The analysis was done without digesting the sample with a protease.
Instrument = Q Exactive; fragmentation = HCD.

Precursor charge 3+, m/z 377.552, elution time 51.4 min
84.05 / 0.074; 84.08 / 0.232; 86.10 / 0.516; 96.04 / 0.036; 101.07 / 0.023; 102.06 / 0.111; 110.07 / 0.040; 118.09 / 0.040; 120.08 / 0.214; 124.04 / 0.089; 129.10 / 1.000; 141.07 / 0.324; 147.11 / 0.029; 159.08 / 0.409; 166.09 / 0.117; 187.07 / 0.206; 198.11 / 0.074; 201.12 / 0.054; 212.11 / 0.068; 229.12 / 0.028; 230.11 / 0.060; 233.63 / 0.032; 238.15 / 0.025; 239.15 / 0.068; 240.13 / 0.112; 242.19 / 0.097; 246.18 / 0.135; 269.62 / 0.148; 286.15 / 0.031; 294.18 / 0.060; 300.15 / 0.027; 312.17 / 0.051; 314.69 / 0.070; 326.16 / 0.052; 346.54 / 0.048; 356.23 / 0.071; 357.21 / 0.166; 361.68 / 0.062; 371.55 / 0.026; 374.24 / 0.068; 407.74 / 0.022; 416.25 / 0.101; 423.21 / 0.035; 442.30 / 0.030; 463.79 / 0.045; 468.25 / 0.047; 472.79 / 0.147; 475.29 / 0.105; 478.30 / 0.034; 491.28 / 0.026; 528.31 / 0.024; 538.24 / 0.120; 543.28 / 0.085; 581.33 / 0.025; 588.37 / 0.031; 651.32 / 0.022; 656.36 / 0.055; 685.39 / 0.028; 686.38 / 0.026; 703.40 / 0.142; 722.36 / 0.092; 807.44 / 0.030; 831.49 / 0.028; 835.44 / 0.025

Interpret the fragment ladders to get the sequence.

The precursor, m/z 377.552 with charge state 3+, has neutral mass 1129.634 Da.

Reading the y ions from the C-terminus, with water plus a proton (19.018) as the start:
y1 118.09: +99.07 = V
y2 246.18: +128.09 = K
y3 374.24: +128.06 = Q
y4 475.29: +101.05 = T
y5 588.37: +113.08 = L/I
y6 703.40: +115.03 = D
y7 831.49: +128.09 = K
MH+ exceeds the last y ion by 299.15, corresponding to a gap that may be L/I + W (this step gives no order)

The b series is read from the N-terminus and starts from a proton (1.007):
b 187.07: +186.06 = a gap that may be W, or A + D, or E + G (this step gives no order)
b 300.15: +113.08 = L/I
b 543.28: +243.13 = a gap that may be D + K, or R + S (this step gives no order)
b 656.36: +113.08 = L/I

These singly charged ions give only part of the sequence: [186.06]LKDLTQKV. L is written for L/I.

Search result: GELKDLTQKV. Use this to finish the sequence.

GE accounts for the 186.06 gap (calc. 186.064).
Peptide mass: 1129.634 Da (calculated).

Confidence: firm
Matched peaks: 86.10 [imm(L/I)]; 159.08 [a2]; 84.08 [imm(K-NH3)]; 187.07 [b2]; 357.21 [y3-NH3]; 472.79 [y8++]; 703.40 [y6]; 246.18 [y2]; 102.06 [imm(E)]; 475.29 [y4]; 416.25 [y7++]; 543.28 [b5]; 84.05 [imm(E-H2O)]; 356.23 [y3-H2O]; 374.24 [y3]; 656.36 [b6]; 463.79 [y8-H2O++]; 118.09 [y1]; 588.37 [y5]; 685.39 [y6-H2O]; 831.49 [y7]; 300.15 [b3]; 371.55 [p-H2O+++]; 686.38 [y6-NH3]; 238.15 [y4++]; 528.31 [y9-H2O++]; 101.07 [imm(Q)]; 407.74 [y7-NH3++]